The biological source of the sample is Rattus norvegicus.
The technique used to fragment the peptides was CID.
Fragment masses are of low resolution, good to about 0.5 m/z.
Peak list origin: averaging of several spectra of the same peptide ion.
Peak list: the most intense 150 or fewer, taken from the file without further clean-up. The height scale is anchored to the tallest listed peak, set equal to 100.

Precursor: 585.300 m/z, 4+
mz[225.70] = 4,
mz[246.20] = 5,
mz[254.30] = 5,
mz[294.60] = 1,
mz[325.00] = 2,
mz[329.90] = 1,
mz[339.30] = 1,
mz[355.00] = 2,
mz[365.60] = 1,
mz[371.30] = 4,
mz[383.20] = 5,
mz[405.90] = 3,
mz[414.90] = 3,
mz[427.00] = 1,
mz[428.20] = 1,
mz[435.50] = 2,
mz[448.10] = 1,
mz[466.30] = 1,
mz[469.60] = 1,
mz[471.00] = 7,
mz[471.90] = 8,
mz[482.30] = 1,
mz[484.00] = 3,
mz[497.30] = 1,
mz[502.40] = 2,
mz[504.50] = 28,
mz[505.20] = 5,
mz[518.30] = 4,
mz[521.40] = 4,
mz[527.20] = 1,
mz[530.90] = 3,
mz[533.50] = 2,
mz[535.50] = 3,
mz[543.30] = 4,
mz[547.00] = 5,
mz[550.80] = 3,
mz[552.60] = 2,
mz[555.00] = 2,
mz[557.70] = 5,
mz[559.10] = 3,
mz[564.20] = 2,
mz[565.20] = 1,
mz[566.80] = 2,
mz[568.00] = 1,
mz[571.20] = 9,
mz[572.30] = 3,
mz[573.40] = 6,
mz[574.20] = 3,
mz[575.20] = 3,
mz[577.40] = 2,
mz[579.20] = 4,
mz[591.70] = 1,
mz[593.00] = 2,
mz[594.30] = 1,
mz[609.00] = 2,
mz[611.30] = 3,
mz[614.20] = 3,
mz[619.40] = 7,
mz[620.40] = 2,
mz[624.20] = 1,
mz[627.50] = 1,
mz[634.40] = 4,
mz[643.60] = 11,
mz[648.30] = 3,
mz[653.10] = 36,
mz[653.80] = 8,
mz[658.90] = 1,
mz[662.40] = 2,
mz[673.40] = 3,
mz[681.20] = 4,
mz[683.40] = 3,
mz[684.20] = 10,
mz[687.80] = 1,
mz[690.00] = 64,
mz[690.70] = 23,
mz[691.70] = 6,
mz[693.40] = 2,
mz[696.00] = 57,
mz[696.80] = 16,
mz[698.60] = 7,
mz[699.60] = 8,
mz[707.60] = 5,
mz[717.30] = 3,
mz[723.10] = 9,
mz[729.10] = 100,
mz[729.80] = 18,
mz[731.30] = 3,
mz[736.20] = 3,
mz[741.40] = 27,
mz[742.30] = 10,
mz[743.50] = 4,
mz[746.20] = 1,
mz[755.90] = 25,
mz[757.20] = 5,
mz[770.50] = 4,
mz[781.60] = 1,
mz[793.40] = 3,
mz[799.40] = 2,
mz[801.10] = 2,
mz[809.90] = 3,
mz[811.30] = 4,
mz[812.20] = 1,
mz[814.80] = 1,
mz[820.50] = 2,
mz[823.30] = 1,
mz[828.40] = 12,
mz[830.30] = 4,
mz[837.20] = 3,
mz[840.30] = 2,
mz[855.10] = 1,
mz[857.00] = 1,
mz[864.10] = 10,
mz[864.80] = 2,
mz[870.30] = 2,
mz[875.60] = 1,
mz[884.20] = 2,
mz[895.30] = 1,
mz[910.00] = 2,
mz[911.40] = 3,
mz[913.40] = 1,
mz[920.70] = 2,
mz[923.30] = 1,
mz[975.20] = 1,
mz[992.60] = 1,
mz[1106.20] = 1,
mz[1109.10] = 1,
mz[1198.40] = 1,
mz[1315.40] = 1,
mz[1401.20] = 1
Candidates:
1. GPVETKSEPQESEAKPAPTEVK (confident)
PTMs: none; Chemical formula: C100H164N26O38; Intensity explained: 58%; Bonds covered: 11 of 21; Source protein: Neural cell adhesion molecule 1 (Ncam1, P13596); Taxon: Rattus norvegicus; Order not shown by the fragments: G1-P2, T5-K6, E11-K15, P16-A17, P18-E20, V21-K22
Fragment annotation: 246.20 y2+, 254.30 b3+, 383.20 b4+, 504.50 y14+++, 573.40 y5+, 643.60 y12++, 653.10 y18+++, 690.00 y19-H2O+++, 690.70 b13-H2O++, 696.00 y19+++, 699.60 b7+ or b13++, 707.60 y13++, 729.10 y20+++, 741.40 y7+, 742.30 y7+ isotope, 755.90 y14++, 799.40 b15++, 820.50 y15++, 828.40 b8+, 864.10 y16++